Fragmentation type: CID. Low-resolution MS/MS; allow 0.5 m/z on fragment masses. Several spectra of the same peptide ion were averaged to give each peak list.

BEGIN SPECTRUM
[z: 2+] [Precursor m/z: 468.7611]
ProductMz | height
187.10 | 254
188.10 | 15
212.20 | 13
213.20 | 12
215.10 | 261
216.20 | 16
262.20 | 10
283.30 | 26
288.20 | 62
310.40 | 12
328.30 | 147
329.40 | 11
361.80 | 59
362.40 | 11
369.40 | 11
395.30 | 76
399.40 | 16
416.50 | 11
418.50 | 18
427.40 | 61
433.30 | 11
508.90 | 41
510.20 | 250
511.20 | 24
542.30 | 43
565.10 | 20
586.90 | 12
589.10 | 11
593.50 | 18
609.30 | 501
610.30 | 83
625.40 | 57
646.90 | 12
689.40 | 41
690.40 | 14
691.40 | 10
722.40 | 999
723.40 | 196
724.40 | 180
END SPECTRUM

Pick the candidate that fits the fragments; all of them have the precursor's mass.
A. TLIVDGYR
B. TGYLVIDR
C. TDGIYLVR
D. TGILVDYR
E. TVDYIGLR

TLIVDGYR, labeled A. Counting the matched b and y ions gives 10 for A, 2 for B, 1 for C, 1 for D and 2 for E.

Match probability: 99%
Assigned peaks: 187.10 a2; 215.10 b2; 328.30 b3; 361.80 y6^2; 395.30 y3; 427.40 b4; 510.20 y4; 511.20 y4 isotope; 542.30 b5; 609.30 y5; 610.30 y5 isotope; 722.40 y6; 723.40 y6 isotope